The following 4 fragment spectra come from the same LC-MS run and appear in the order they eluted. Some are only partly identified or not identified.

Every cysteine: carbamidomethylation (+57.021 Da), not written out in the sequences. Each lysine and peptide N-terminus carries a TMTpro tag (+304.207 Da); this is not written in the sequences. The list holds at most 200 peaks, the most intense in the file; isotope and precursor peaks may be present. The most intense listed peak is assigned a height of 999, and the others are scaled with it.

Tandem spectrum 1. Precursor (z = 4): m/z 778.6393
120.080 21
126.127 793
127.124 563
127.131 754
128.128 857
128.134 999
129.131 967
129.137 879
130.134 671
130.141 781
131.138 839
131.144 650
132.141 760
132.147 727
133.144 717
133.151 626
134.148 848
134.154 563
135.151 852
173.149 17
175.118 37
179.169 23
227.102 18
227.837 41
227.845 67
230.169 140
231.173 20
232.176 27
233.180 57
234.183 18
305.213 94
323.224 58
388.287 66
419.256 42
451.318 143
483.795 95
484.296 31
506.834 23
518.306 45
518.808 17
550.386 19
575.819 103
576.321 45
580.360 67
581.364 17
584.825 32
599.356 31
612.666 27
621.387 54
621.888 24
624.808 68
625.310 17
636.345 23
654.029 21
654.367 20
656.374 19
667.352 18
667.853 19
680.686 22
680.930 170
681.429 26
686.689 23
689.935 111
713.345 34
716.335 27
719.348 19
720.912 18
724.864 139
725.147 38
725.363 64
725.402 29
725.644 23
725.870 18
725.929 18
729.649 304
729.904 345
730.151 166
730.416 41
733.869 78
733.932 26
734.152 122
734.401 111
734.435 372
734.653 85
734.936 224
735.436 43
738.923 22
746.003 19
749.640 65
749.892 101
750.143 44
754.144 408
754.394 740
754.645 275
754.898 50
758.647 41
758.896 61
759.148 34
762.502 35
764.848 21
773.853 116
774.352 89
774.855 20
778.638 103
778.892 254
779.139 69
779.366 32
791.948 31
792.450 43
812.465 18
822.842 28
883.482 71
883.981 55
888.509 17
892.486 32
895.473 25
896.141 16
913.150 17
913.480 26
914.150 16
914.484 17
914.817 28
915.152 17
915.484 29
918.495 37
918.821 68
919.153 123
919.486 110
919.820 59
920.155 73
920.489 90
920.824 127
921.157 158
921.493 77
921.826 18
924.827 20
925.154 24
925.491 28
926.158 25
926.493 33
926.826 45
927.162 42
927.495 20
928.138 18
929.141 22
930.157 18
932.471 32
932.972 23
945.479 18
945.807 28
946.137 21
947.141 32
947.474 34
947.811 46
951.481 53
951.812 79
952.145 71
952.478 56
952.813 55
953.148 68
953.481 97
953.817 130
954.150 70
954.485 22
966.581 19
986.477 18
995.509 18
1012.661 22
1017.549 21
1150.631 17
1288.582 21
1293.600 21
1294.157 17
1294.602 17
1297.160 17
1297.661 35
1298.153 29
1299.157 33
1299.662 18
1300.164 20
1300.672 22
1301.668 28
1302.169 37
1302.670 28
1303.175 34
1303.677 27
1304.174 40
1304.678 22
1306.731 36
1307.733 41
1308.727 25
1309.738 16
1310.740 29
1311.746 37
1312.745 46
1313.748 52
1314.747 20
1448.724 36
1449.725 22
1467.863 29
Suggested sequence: NKN(deam)S(ph)DGGS(ph)DPETQKEK
Confidence: good, 85%
Runners-up: none in contention
Modifications: deamidation on N3, phosphorylation on S4 and phosphorylation on S8
Molecular formula: C100[13C]28H213N25[15N]8O50P2
Calculated mass: 3110.5316 Da
Error: -1.1 ppm
Neutral mass: 3110.528 Da
Order not fixed by the main ion series: K2-N3, S4-D5, G6-S8, P10-E11, T12-Q13
Peak labels:
126.127	reporter ion
127.124	reporter ion
127.131	reporter ion
128.128	reporter ion
128.134	reporter ion
129.131	reporter ion
129.137	reporter ion
130.134	reporter ion
130.141	reporter ion
131.138	reporter ion
131.144	reporter ion
132.141	reporter ion
132.147	reporter ion
133.144	reporter ion
133.151	reporter ion
134.148	reporter ion
134.154	reporter ion
135.151	reporter ion
305.213	whole tag
419.256	b1
451.318	y1
483.795	b3²⁺
484.296	b3²⁺ 13C
506.834	y3²⁺
518.306	b4-H3PO4²⁺
518.808	b4-H3PO4²⁺ 13C
575.819	b5-H3PO4²⁺
576.321	b5-H3PO4²⁺ 13C
580.360	y2
581.364	y2 13C
621.387	y5²⁺
621.888	y5²⁺ 13C
624.808	b5²⁺
625.310	b5²⁺ 13C
716.335	b8-H3PO4²⁺
734.435	y7²⁺
734.936	y7²⁺ 13C
735.436	y7²⁺ 13C2
754.144	parent-H3PO4⁴⁺
754.394	parent-H3PO4⁴⁺ 13C
754.645	parent-H3PO4⁴⁺ 13C2
754.898	parent-H3PO4⁴⁺ 13C3
773.853	b9-H3PO4²⁺
774.352	b9-H3PO4²⁺ 13C
774.855	b9-H3PO4²⁺ 13C2
778.638	parent⁴⁺
778.892	parent⁴⁺ 13C
779.139	parent⁴⁺ 13C2
791.948	y8²⁺
792.450	y8²⁺ 13C
822.842	b9²⁺
883.482	y11-H3PO4²⁺
883.981	y11-H3PO4²⁺ 13C
888.509	PETQK internal
932.471	y11²⁺
932.972	y11²⁺ 13C
966.581	b3
1012.661	y3
1017.549	PETQKE internal
1150.631	b5-H3PO4
1467.863	y7

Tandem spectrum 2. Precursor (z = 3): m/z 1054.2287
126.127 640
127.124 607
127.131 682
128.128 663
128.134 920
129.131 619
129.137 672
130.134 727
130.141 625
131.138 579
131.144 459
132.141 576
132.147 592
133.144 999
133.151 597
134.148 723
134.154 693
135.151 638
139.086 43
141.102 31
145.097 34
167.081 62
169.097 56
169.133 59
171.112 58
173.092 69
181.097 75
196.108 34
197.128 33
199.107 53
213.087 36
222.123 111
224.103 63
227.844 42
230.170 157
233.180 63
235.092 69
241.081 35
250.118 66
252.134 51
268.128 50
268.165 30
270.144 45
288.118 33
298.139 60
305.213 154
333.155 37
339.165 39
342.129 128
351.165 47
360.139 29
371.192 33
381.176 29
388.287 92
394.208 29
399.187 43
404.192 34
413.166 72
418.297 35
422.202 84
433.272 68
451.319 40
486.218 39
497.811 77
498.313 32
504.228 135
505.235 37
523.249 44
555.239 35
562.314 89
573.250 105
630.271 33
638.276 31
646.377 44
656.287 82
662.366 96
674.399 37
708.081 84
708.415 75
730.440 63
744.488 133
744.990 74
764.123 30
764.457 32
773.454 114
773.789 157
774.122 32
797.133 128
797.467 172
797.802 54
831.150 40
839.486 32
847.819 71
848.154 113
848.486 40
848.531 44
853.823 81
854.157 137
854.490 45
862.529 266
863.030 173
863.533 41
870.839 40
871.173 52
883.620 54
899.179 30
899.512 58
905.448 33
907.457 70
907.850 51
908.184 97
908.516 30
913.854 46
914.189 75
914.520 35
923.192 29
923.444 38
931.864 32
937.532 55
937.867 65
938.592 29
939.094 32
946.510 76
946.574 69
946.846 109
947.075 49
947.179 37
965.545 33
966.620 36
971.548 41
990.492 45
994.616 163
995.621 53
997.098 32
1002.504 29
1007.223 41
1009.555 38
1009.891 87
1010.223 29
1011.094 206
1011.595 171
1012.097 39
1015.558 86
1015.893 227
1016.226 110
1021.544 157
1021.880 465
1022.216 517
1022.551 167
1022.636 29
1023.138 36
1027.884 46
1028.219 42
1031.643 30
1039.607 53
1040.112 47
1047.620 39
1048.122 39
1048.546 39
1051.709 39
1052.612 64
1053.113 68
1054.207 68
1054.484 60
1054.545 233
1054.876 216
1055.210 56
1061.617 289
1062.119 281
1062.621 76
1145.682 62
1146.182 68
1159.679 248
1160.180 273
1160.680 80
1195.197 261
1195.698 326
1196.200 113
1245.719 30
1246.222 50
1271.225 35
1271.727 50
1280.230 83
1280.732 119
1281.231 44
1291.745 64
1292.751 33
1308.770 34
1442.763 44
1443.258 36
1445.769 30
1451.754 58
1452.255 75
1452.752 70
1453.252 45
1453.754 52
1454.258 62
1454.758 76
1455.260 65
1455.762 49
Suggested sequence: QEKPAEKPAETPVATS(ph)PTATD
Confidence: good, 95%
Runners-up: QEKPAEKPAETPVAT(ph)SPTATD - speculative, 5%
The doubt is over which residue is modified.
Modifications: phosphorylation on S16
Molecular formula: C116[13C]21H226N27[15N]6O48P
Calculated mass: 3159.6522 Da
Error: +3.8 ppm
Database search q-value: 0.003
Neutral mass: 3159.664 Da
Order not fixed by the main ion series: P4-E6, P8-A9, P12-V13, P17-A19, T20-D21
Peak labels (best match):
126.127	reporter ion
127.124	reporter ion
127.131	reporter ion
128.128	reporter ion
128.134	reporter ion
129.131	reporter ion
129.137	reporter ion
130.134	reporter ion
130.141	reporter ion
131.138	reporter ion
131.144	reporter ion
132.141	reporter ion
132.147	reporter ion
133.144	reporter ion
133.151	reporter ion
134.148	reporter ion
134.154	reporter ion
135.151	reporter ion
235.092	y2
252.134	PTA-H2O internal
268.165	PVA internal
270.144	PTA internal
288.118	y3-H2O
298.139	PAE internal
305.213	whole tag
371.192	PTAT internal
399.187	PAET internal
433.272	b1
486.218	y5-H2O
497.811	b3²⁺
498.313	b3²⁺ 13C
504.228	y5
505.235	y5 13C
562.314	b2
573.250	y6-H3PO4
646.377	b6²⁺
730.440	EKPA internal
862.529	b7²⁺
863.030	b7²⁺ 13C
863.533	b7²⁺ 13C2
946.574	b9²⁺
947.075	b9²⁺ 13C
966.620	a3
994.616	b3
995.621	b3 13C
1011.094	b10²⁺
1011.595	b10²⁺ 13C
1012.097	b10²⁺ 13C2
1048.546	parent-NH3³⁺
1052.612	b11-H2O²⁺
1053.113	b11-H2O²⁺ 13C
1061.617	b11²⁺
1062.119	b11²⁺ 13C
1062.621	b11²⁺ 13C2
1145.682	b5-NH3
1159.679	b13²⁺
1160.180	b13²⁺ 13C
1160.680	b13²⁺ 13C2
1195.197	b14²⁺
1195.698	b14²⁺ 13C
1196.200	b14²⁺ 13C2
1245.719	b15²⁺
1246.222	b15²⁺ 13C
1280.230	b16-H3PO4²⁺
1280.732	b16-H3PO4²⁺ 13C
1281.231	b16-H3PO4²⁺ 13C2
1291.745	b6
1292.751	b6 13C

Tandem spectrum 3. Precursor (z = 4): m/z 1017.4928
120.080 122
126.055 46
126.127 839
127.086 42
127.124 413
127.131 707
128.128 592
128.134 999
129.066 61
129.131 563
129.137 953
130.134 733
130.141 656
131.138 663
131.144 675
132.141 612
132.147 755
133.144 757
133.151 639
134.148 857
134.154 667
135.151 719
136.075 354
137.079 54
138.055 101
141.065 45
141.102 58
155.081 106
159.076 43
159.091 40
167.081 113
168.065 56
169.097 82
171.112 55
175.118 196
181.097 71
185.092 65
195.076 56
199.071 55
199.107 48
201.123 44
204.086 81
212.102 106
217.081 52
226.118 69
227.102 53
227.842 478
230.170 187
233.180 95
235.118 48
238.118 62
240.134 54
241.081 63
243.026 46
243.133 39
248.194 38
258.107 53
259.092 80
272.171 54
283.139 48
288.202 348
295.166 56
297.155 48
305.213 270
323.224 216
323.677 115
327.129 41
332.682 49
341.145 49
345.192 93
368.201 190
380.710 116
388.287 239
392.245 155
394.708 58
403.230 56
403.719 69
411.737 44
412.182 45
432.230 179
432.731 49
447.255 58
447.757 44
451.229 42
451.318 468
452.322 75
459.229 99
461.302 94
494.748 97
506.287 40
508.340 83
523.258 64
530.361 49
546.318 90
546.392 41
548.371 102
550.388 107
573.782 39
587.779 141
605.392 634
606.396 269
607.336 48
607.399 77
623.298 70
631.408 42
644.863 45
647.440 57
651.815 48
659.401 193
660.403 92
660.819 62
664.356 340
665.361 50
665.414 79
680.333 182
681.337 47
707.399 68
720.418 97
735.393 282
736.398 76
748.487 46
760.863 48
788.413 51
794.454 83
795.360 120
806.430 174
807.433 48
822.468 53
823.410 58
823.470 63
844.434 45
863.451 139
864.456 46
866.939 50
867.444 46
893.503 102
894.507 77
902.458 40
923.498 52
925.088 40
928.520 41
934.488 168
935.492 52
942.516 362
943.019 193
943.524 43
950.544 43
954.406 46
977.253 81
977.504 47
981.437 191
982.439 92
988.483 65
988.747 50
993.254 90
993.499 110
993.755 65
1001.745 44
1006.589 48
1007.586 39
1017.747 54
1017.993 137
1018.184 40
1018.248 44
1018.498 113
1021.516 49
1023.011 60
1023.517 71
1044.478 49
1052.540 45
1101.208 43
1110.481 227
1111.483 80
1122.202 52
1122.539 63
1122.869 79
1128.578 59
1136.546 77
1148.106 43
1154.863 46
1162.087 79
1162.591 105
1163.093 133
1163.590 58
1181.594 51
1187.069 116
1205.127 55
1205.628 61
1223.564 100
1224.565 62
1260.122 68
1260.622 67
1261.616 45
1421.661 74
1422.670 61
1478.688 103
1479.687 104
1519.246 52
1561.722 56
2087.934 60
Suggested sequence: SPGLYAIGYEECIERPLS(ph)PHM(ox)EQSSLDPGK isolated at M+2
Confidence: fair, 65%
Runners-up: SPGLYAIGY(ph)EECIERPLSPHM(ox)EQSSLDPGK isolated at M+2 - speculative, 20%
The doubt is over which residue is modified.
Neutral mass: 4065.942 Da (M+2 peak)
Peak labels (best match):
126.127	reporter ion
127.124	reporter ion
127.131	reporter ion
128.128	reporter ion
128.134	reporter ion
129.131	reporter ion
129.137	reporter ion
130.134	reporter ion
130.141	reporter ion
131.138	reporter ion
131.144	reporter ion
132.141	reporter ion
132.147	reporter ion
133.144	reporter ion
133.151	reporter ion
134.148	reporter ion
134.154	reporter ion
135.151	reporter ion
136.075	Y immonium
137.079	Y immonium 13C
305.213	whole tag
392.245	b1
451.318	y1
452.322	y1 13C
461.302	a2
508.340	y2
546.318	b3
605.392	y3
606.396	y3 13C
607.399	y3 13C2
631.408	a4
659.401	b4
660.403	b4 13C
720.418	y4
822.468	b5
823.410	y12²⁺
823.470	b5 13C
893.503	b6
894.507	b6 13C
1006.589	b7
1007.586	b7 13C

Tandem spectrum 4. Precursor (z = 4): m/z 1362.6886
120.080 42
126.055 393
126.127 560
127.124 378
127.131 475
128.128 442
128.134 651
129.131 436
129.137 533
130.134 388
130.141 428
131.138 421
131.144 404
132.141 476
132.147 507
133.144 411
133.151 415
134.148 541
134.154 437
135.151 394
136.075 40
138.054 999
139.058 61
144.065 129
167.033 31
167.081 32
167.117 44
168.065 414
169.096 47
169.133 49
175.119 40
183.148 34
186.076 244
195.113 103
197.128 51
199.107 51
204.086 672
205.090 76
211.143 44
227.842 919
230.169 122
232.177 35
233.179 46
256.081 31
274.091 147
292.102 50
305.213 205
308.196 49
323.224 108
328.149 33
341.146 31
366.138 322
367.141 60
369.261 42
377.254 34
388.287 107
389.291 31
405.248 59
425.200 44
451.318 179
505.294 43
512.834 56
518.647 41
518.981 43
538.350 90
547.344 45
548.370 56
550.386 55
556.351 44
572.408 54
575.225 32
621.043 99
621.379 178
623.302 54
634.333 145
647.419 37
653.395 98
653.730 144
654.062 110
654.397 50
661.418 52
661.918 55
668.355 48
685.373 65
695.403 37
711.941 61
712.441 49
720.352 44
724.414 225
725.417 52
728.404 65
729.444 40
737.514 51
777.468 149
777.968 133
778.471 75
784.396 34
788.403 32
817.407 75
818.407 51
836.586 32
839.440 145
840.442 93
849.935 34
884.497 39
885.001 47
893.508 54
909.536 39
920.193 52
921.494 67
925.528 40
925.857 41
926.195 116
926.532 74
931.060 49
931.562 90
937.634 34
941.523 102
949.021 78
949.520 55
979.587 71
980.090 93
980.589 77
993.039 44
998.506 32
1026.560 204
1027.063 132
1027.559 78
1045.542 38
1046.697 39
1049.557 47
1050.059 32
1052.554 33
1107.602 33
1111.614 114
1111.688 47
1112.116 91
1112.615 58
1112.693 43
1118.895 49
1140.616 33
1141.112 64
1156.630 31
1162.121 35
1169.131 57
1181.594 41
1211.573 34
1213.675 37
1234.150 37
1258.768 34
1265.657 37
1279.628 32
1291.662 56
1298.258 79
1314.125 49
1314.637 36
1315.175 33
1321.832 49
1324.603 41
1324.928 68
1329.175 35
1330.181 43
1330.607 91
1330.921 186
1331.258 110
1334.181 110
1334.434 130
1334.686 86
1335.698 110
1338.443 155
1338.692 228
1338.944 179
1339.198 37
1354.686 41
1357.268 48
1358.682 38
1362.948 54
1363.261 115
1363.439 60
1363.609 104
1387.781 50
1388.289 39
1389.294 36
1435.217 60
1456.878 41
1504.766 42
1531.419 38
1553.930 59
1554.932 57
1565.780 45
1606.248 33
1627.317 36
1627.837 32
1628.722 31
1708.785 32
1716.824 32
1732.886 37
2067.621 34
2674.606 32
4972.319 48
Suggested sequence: KVTSSPITSEEESNLS(ph)NDFIDENGLPINKNENVN(deam)GESK isolated at M+1
Confidence: good, 90%
Runners-up: none in contention
Modifications: phosphorylation on S16 and deamidation on N34
Molecular formula: C205[13C]28H378N51[15N]8O86P
Calculated mass: 5445.7459 Da
Neutral mass: 5446.725 Da (M+1 peak)
Order not fixed by the main ion series: P6-I7, S9-E11, S13-N14, L15-N23, G24-L25, P26-I27, N28-N30, N32-V33, G35-E36
Peak labels:
120.080	F immonium
126.127	reporter ion
127.124	reporter ion
127.131	reporter ion
128.128	reporter ion
128.134	reporter ion
129.131	reporter ion
129.137	reporter ion
130.134	reporter ion
130.141	reporter ion
131.138	reporter ion
131.144	reporter ion
132.141	reporter ion
132.147	reporter ion
133.144	reporter ion
133.151	reporter ion
134.148	reporter ion
134.154	reporter ion
135.151	reporter ion
305.213	whole tag
369.261	b1²⁺
451.318	y1
512.834	b4²⁺
538.350	y2
547.344	b5-H2O²⁺
556.351	b5²⁺
661.418	b7²⁺
661.918	b7²⁺ 13C
711.941	b8²⁺
712.441	b8²⁺ 13C
724.414	y4
725.417	y4 13C
737.514	b1
836.586	b2
839.440	y5
840.442	y5 13C
884.497	b11²⁺
885.001	b11²⁺ 13C
921.494	y11²⁺
937.634	b3
949.021	b12²⁺
949.520	b12²⁺ 13C
1026.560	y13²⁺
1027.063	y13²⁺ 13C
1027.559	y13²⁺ 13C2
1049.557	b14²⁺
1050.059	b14²⁺ 13C
1052.554	y7
1111.614	y15²⁺
1111.688	b5
1112.116	y15²⁺ 13C
1112.615	y15²⁺ 13C2
1112.693	b5 13C
1140.616	b16-H3PO4²⁺
1141.112	b16-H3PO4²⁺ 13C
1181.594	y8
1321.832	b7
1338.692	y19-NH3²⁺
1339.198	y19-NH3²⁺ 13C

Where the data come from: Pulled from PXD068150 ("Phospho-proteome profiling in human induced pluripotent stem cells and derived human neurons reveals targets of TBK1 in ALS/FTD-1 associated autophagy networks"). Species: Homo sapiens. Cell pellets lysed in guanidine HCl, reduced, alkylated, LysC/trypsin digested, TMTpro 18-plex labelled and pooled; TiO2 phosphopeptide enrichment with flow-through kept; high-pH reversed-phase fractionation; Orbitrap LC-MS/MS with HCD MS2. Sample details: method: TMTpro 18-plex, Orbitrap HCD MS2. The proteins were cleaved with trypsin. Fragmented using HCD.